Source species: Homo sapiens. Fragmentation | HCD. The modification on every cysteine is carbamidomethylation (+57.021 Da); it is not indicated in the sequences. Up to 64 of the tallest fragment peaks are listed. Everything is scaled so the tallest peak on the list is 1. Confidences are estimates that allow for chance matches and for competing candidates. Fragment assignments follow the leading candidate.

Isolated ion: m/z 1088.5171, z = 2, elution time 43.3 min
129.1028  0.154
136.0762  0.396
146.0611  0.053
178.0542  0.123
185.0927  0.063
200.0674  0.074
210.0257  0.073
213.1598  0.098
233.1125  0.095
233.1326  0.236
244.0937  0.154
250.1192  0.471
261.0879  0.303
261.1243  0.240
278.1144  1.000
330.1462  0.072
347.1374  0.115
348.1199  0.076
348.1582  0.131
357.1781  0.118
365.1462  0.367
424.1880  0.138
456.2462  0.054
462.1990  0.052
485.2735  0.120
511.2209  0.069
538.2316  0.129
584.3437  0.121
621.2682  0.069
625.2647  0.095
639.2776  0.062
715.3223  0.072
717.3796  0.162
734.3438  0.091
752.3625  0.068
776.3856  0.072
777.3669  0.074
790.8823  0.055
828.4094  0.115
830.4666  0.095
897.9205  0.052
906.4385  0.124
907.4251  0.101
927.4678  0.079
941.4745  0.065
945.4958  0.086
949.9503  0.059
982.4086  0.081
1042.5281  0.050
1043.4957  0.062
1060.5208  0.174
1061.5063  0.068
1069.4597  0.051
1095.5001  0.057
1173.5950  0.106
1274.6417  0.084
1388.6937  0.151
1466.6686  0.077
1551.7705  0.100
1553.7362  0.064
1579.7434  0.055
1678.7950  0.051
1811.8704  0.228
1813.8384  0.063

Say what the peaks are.
imm Y (136.0762) | internal-SP (185.0927) | internal-IV (213.1598) | y2 (233.1125) | internal-DQ (244.0937) | a2 (250.1192) | b2-17 (261.0879) | internal-PY (261.1243) | b2 (278.1144) | internal-YSP-18 (330.1462) | b3-18 (347.1374) | b3-17 (348.1199) | internal-YSP (348.1582) | internal-DQI (357.1781) | b3 (365.1462) | internal-PYY (424.1880) | y4-18 (456.2462) | b4 (462.1990) | internal-LKDQ (485.2735) | internal-YSPY (511.2209) | internal-PYYN (538.2316) | b5 (625.2647) | internal-PYYNT (639.2776) | y6 (717.3796) | internal-PYYNTI (752.3625) | y13(2+) (776.3856) | y7 (830.4666) | y15-17(2+) (897.9205) | y15(2+) (906.4385) | y8-18 (927.4678) | y8 (945.4958) | y16(2+) (949.9503) | y9-17 (1043.4957) | y9 (1060.5208) | y10 (1173.5950) | y11 (1274.6417) | y12 (1388.6937) | y13 (1551.7705) | y15 (1811.8704)

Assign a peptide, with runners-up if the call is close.
NYSPYYNTIDDLKDQIVD, probability 0.99

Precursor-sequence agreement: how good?
The calculated m/z is 1088.5077, so the error is +8.7 ppm.

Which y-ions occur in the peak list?
y2, y6, y7, y8, y9, y10, y11, y12, y13, y15 and y16.

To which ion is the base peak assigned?
m/z 278.1144 is b2: the first 2 residues (NY), charge 1+.